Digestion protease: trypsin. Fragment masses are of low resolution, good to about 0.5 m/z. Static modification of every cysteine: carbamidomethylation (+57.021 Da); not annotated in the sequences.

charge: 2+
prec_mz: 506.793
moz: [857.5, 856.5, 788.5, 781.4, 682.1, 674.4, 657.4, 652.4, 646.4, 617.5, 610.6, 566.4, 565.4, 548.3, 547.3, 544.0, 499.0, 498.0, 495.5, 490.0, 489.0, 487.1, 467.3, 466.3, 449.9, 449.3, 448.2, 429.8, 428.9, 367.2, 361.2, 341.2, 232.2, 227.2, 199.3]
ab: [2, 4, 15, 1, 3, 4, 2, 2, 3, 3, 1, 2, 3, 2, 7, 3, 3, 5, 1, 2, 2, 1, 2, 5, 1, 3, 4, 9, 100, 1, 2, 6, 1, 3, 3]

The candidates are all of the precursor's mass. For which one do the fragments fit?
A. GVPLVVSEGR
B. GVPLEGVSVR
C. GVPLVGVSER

A. How many b and y ions does each candidate match? 12 for A, 6 for B and 7 for C.

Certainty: 0.99
Explained peaks: {"232.2": "y2", "361.2": "y3", "367.2": "b4", "428.9": "y8++", "448.2": "y4", "466.3": "b5", "467.3": "b5 M+1", "498.0": "precursor-H2O++", "547.3": "y5", "548.3": "y5 M+1", "565.4": "b6", "566.4": "b6 M+1", "646.4": "y6", "652.4": "b7", "781.4": "b8", "856.5": "y8", "857.5": "y8 M+1"}